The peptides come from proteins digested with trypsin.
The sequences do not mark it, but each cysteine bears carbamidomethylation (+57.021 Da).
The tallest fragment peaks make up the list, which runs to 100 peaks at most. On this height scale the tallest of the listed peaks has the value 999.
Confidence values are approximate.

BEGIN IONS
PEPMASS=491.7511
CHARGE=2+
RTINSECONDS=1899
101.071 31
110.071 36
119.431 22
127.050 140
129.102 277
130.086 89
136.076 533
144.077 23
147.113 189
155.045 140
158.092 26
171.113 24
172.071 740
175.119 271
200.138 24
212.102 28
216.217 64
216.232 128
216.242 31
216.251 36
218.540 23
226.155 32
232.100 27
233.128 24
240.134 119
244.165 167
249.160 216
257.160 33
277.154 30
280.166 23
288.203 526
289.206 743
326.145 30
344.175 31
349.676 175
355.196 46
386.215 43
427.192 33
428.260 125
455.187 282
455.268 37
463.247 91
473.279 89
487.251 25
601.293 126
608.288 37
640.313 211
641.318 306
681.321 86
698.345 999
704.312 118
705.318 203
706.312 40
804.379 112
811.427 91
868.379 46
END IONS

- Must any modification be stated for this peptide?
  Negative.

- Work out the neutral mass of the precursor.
  The m/z less the proton mass (1.00728), all multiplied by 2, is 981.488 Da.

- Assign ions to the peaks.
  147.113: y1; 244.165: y2; 487.251: y4; 601.293: y5; 698.345: y6; 349.676: y6++; 811.427: y7; 172.071: b2; 129.102: y1-H2O; 130.086: y1-NH3; 226.155: y2-H2O; 355.196: y3-H2O; 681.321: y6-NH3; 155.045: b2-NH3; 144.077: a2; 257.160: a3; 326.145: internal PNN; 455.187: internal PNNE

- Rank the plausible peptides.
    GNLPNNEPK | firm

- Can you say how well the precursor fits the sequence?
  Computed m/z 491.7513, giving -0.3 ppm error.